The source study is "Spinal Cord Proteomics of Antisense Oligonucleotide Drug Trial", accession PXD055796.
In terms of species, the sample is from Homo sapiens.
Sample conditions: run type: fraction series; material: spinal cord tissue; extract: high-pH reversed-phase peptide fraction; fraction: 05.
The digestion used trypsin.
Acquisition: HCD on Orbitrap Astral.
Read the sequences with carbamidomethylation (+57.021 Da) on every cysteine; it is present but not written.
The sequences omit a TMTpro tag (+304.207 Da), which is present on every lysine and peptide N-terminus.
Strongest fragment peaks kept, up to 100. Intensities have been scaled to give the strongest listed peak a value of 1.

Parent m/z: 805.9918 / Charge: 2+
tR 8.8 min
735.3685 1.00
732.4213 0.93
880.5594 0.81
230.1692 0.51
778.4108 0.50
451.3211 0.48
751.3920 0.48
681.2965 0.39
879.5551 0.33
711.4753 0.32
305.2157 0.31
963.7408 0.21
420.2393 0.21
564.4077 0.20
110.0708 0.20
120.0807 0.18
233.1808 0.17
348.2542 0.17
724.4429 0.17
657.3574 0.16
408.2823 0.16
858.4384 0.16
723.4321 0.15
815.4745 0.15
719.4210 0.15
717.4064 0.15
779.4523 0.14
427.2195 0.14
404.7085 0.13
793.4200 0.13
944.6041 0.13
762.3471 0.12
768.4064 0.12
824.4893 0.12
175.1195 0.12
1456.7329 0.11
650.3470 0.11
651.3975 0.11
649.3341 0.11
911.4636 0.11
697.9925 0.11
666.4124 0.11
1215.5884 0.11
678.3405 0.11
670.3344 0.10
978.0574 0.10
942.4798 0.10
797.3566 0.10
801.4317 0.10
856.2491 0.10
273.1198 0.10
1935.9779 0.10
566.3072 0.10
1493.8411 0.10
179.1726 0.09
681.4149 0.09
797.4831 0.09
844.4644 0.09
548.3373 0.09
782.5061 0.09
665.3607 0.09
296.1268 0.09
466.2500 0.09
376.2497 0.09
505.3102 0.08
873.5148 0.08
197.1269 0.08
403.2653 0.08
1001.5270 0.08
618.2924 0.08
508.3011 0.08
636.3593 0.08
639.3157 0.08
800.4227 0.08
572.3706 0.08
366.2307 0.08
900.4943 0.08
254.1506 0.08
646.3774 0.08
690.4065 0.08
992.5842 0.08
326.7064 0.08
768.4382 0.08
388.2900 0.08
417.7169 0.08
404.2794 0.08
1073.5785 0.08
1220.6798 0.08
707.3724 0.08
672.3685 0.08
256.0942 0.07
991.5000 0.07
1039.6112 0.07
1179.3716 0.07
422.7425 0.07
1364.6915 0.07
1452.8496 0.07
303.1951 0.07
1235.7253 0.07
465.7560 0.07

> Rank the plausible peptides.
{"AQLDPAFIK": "99%"}

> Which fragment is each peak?
mz,ion
120.0807,immonium F
305.2157,whole tag
348.2542,a(1)
376.2497,b(1)
451.3211,y(1)
564.4077,y(2)
711.4753,y(3)
732.4213,b(4)
782.5061,y(4)
797.4831,prec-NH3^2
879.5551,y(5)
900.4943,b(6)
1235.7253,y(8)

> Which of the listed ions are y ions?
y1, y2, y3, y4, y5 and y8.

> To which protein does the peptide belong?
3-mercaptopyruvate sulfurtransferase (MPST, P25325), residues 156 to 164.

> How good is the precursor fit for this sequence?
The error is +0.1 ppm relative to the theoretical m/z of 805.9917.